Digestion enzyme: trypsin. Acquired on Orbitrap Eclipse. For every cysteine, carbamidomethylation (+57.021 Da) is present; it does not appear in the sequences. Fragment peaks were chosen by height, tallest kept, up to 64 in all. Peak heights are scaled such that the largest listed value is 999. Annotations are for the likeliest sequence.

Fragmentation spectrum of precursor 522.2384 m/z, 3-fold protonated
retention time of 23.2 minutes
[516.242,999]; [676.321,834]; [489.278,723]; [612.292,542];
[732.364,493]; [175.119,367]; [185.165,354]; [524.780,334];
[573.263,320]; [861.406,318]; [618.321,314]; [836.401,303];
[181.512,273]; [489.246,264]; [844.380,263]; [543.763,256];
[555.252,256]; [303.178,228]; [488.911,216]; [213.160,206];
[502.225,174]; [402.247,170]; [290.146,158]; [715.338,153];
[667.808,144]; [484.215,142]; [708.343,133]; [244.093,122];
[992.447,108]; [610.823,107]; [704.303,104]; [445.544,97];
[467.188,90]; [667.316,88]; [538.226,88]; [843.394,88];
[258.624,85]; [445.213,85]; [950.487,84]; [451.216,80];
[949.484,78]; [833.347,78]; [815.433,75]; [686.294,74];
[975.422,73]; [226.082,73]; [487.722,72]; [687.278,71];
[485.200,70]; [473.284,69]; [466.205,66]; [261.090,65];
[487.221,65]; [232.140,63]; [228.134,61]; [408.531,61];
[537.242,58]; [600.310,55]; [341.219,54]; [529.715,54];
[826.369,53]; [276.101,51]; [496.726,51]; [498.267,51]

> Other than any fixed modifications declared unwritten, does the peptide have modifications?
None to report.

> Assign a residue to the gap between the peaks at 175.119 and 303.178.
A residue mass of 128.059, that of glutamine (Q), matches the observed gap of 128.059.

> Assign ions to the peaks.
175.119: y1 | 226.082: EN-H2O internal | 228.134: VQ internal | 244.093: EN internal | 261.090: ME internal | 303.178: y2 | 402.247: y3 | 484.215: b5-H2O | 485.200: b5-NH3 | 487.722: y8-H2O^2 | 489.278: y4 | 496.726: y8^2 | 502.225: b5 | 555.252: b6-H2O | 573.263: b6 | 600.310: y5-H2O | 618.321: y5 | 686.294: b7-H2O | 687.278: b7-NH3 | 704.303: b7 | 715.338: y6-NH3 | 732.364: y6 | 833.347: b8 | 843.394: y7-H2O | 844.380: y7-NH3 | 861.406: y7 | 975.422: y8-NH3 | 992.447: y8

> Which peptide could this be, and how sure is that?
  QATNSAMENESVQR: 0.99

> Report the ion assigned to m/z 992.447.
The ion y8 gives the peak at m/z 992.447; it corresponds to the last 8 residues (MENESVQR), charge 1+.

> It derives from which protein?
Uncharacterized protein (CHLRE_17g706950v5, A8IRB3), residues 153 to 166.

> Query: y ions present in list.
y1, y2, y3, y4, y5, y6, y7 and y8.